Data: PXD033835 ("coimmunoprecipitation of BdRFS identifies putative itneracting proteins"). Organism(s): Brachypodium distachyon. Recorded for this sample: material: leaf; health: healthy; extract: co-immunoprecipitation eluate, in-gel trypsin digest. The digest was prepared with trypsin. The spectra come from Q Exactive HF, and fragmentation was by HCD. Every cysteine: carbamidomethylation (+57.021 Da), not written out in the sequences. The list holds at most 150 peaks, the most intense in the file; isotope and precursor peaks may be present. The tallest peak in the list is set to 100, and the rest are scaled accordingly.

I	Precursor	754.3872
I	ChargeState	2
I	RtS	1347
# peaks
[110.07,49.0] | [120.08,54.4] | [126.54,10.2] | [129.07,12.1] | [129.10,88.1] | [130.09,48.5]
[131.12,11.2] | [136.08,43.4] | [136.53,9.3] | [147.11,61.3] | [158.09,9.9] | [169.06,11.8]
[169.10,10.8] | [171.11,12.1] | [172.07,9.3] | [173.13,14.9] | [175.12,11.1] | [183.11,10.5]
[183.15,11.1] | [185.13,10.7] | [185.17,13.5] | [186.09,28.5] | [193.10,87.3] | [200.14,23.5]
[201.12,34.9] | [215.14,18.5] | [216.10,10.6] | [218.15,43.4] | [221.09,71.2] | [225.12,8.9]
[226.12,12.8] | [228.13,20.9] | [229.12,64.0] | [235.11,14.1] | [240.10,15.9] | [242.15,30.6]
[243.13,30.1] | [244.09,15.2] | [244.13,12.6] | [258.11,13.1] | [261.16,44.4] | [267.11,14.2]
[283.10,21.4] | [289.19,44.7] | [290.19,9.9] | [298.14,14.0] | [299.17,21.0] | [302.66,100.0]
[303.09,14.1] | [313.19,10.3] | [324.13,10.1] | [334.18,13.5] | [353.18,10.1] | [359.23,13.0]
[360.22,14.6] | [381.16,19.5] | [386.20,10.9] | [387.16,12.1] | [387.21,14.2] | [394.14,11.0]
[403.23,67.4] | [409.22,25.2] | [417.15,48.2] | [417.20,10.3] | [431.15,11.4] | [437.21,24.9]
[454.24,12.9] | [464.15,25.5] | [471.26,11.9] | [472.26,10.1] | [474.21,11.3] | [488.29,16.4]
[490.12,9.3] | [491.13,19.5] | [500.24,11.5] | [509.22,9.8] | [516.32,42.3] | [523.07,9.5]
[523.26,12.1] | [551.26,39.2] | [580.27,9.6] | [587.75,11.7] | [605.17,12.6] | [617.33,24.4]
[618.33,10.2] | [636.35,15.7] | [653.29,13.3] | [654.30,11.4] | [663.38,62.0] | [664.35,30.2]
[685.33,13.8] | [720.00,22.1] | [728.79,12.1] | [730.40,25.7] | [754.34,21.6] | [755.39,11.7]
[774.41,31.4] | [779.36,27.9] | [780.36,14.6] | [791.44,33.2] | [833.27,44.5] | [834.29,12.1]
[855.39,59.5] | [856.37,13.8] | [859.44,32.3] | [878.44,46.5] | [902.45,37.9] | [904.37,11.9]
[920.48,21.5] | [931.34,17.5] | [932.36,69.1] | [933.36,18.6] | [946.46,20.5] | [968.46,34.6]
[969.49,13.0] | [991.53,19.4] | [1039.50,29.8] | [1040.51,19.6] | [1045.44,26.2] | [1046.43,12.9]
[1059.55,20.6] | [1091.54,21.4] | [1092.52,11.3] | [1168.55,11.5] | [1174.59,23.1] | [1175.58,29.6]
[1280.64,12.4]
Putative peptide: GYLDSLEIEQVNK
ID confidence: confident, 99%
Molecular formula: C66H106N16O24; Error: +2.2 ppm; Share of listed intensity explained: 21%; Bonds covered: 10 of 12; Neutral mass: 1506.760 Da; Order not fixed by the main ion series: G1-Y2, S5-L6
Marked peaks:
m/z 129.10: y1-H2O+
m/z 130.09: y1-NH3+
m/z 136.08: imm Y
m/z 147.11: y1+
m/z 193.10: a2+
m/z 221.09: b2+
m/z 244.13: y2-NH3+
m/z 261.16: y2+
m/z 334.18: b3+
m/z 360.22: y3+
m/z 471.26: y4-NH3+
m/z 488.29: y4+
m/z 617.33: y5+
m/z 618.33: y5+ M+1
m/z 730.40: y6+
m/z 859.44: y7+
m/z 1059.55: y9+
m/z 1174.59: y10+